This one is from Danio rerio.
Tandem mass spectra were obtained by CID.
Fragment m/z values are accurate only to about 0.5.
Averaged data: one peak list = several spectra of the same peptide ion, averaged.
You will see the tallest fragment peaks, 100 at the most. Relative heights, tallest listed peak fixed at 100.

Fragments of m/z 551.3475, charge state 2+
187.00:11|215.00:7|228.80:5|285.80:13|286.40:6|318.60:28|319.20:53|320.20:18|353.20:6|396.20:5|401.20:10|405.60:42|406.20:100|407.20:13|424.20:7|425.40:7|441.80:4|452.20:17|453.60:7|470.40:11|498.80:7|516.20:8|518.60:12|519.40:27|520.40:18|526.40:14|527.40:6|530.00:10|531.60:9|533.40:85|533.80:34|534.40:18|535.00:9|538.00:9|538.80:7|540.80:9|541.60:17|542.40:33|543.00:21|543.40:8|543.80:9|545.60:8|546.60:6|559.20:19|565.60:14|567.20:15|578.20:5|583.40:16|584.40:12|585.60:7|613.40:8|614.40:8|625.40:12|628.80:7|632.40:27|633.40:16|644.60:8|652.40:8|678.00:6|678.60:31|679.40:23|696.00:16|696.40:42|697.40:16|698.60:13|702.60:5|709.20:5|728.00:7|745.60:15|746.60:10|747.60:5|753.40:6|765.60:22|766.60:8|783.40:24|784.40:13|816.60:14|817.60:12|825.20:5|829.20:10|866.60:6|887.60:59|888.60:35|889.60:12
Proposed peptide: TLAALLLSTAK
Probability: 0.99
Mods: none
Theoretical neutral mass: 1100.6805 Da
Matched intensity: 39%
Backbone bonds with an ion: 7 of 10
Order not shown by the fragments: T1-L2, T9-K11
Ions assigned: b2+ at 215.00, y3+ at 319.20, y4+ at 406.20, y4+ 13C at 407.20, b5-H2O+ at 452.20, b5+ at 470.40, y5+ at 519.40, prec-H2O++ at 542.40, b6+ at 583.40, y6-H2O+ at 614.40, y6+ at 632.40, b7+ at 696.40, b7+ 13C at 697.40, y7+ at 745.60, b8+ at 783.40, b8+ 13C at 784.40, y8+ at 816.60, b9-H2O+ at 866.60, y9+ at 887.60, y9+ 13C at 888.60